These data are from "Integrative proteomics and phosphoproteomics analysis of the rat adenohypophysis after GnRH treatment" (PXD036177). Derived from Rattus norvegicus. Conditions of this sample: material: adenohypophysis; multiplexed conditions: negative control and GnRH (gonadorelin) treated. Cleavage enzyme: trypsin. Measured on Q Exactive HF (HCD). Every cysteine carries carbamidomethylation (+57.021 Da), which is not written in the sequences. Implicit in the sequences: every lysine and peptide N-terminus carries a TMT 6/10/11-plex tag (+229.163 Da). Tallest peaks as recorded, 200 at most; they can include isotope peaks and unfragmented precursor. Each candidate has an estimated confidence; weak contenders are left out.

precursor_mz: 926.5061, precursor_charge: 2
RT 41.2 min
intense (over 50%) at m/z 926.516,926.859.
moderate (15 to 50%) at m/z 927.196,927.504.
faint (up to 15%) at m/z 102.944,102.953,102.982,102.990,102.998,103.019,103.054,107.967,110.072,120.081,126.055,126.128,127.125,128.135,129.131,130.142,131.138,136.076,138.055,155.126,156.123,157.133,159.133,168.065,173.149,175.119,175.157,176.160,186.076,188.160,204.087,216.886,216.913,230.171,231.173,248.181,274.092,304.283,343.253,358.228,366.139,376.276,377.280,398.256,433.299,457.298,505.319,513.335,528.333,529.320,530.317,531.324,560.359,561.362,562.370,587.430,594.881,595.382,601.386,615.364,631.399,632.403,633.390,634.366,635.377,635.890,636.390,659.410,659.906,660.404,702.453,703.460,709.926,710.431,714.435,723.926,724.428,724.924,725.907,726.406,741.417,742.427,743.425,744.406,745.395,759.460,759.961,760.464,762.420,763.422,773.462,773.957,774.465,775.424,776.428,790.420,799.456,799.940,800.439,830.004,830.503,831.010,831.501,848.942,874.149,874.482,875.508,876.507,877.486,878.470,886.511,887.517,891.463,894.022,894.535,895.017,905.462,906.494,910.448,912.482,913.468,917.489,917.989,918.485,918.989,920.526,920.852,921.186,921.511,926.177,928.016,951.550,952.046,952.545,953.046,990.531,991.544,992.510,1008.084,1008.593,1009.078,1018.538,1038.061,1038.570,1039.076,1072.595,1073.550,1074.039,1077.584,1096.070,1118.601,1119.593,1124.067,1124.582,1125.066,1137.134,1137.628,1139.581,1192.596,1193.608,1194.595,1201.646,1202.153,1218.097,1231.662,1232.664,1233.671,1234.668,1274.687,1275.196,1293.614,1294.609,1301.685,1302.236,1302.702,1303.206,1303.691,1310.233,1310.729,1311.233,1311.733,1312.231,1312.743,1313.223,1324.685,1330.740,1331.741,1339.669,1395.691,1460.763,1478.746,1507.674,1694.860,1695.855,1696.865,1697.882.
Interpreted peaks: 376.276 (y1), 513.335 (y2), 660.404 (y3), 775.424 (y4), 1324.685 (y9), 1395.691 (y10), 358.228 (b2), 457.298 (b3), 528.333 (b4), 615.364 (b5), 714.435 (b6), 1077.584 (b9), 1192.596 (b10), 1339.669 (b11), 917.489 (precursor-H2O^2), 917.989 (precursor-NH3^2), 110.072 (imm. H), 120.081 (imm. F), 230.171 (tag ion), 126.128 (reporter), 127.125 (reporter), 128.135 (reporter), 129.131 (reporter), 130.142 (reporter), 131.138 (reporter), 231.173 (tag ion isotope), 377.280 (y1 isotope), 776.428 (y4 isotope), 918.485 (precursor-NH3^2 isotope), 918.989 (precursor-NH3^2 2nd isotope), 1193.608 (b10 isotope)
Top candidate: GAVASVTFDDFHK
Match confidence: good
Molecular formula: C79[13C]8H132N18[15N]2O24
Share of listed intensity explained: 20%
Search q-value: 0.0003
Protein match: Major vault protein (Mvp, Q62667)
Location: 581-593
Taxon: Rattus norvegicus
Precursor neutral mass: 1850.998 Da
Order taken from the database: G1-A2, T7-D9
Apparently also in the isolation window: KDKEEEVIQDIQEEK/3 at m/z 926.20, with 505.319 (y2), 634.366 (y3), 702.453 (b2), 762.420 (y4), 875.508 (y5), 990.531 (y6), 1330.740 (y9)